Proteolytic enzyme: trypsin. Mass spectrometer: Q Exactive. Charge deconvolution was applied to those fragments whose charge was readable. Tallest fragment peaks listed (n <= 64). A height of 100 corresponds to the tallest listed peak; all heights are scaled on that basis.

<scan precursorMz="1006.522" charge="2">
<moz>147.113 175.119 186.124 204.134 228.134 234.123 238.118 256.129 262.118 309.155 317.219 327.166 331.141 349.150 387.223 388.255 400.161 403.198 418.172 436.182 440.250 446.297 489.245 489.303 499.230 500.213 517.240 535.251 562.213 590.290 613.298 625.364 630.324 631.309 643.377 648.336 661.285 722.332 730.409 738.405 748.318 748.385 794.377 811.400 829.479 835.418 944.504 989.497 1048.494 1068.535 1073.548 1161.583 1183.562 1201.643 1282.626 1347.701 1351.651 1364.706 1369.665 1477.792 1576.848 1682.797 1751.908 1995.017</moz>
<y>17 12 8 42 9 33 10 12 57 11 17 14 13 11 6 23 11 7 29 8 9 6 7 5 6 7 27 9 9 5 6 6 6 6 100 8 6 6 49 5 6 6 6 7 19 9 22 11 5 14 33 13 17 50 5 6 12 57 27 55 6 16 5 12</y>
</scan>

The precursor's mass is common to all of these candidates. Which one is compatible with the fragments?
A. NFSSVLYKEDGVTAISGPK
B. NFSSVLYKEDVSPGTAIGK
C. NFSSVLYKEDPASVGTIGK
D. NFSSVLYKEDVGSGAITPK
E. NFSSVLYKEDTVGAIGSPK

Candidate B.

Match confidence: confident
Fragment matches:
147.113: y(1)
204.134: y(2)
317.219: y(3)
388.255: y(4)
489.303: y(5)
643.377: y(7)
730.409: y(8)
829.479: y(9)
944.504: y(10)
1073.548: y(11)
1201.643: y(12)
1364.706: y(13)
1477.792: y(14)
1576.848: y(15)
262.118: b(2)
349.150: b(3)
436.182: b(4)
535.251: b(5)
648.336: b(6)
811.400: b(7)
1068.535: b(9)
1183.562: b(10)
1282.626: b(11)
1369.665: b(12)
186.124: y(2)-H2O
625.364: y(7)-H2O
331.141: b(3)-H2O
418.172: b(4)-H2O
517.240: b(5)-H2O
630.324: b(6)-H2O
631.309: b(6)-NH3
794.377: b(7)-NH3
1351.651: b(12)-H2O
234.123: a(2)
238.118: internal PGT-H2O
256.129: internal PGT
327.166: internal PGTA
387.223: internal SSVL
440.250: internal PGTAI